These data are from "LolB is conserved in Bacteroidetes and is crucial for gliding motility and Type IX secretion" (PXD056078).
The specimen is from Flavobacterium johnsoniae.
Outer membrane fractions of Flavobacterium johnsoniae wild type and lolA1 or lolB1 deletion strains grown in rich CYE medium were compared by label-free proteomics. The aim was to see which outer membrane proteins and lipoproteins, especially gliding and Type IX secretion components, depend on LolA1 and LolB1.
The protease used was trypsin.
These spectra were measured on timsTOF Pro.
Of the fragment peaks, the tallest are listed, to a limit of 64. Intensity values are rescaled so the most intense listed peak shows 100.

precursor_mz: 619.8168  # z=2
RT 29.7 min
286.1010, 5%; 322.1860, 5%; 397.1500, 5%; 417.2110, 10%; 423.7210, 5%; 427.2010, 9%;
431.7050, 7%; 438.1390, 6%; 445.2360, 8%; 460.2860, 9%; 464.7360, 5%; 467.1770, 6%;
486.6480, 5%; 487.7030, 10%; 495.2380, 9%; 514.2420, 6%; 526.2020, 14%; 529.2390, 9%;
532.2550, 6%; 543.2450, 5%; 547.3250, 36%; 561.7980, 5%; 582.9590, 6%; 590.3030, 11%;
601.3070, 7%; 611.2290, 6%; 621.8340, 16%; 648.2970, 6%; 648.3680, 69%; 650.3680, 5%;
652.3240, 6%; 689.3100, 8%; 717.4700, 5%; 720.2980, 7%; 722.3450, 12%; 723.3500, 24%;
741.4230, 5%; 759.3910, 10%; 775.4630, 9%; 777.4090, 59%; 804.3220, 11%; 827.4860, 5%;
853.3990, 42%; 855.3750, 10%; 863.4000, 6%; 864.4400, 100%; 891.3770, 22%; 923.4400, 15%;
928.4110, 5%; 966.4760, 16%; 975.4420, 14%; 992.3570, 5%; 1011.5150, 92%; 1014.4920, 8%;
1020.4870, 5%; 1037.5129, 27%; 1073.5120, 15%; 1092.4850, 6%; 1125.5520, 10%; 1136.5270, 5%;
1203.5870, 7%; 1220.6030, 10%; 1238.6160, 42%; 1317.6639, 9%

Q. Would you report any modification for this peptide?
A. Nope.

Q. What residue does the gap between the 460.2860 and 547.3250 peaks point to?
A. The step is 87.0390; serine (S) has residue mass 87.0320 and matches it.

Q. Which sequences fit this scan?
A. LNFSETSTIAR 90%

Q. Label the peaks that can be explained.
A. 460.2860 y4; 547.3250 y5 +S; 648.3680 y6 +T; 777.4090 y7 +E; 864.4400 y8 +S; 1011.5150 y9 +F; 1125.5520 y10 +N; 759.3910 y7-H2O; 423.7210 y8-H2O++

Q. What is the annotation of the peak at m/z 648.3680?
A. The ion y6 gives the peak at m/z 648.3680; it corresponds to the last 6 residues (TSTIAR), charge 1+.

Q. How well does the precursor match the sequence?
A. The error is -9.0 ppm, given a calculated m/z of 619.8224.

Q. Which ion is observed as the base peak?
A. The peak at m/z 864.4400 is y8: the last 8 residues (SETSTIAR), charge 1+.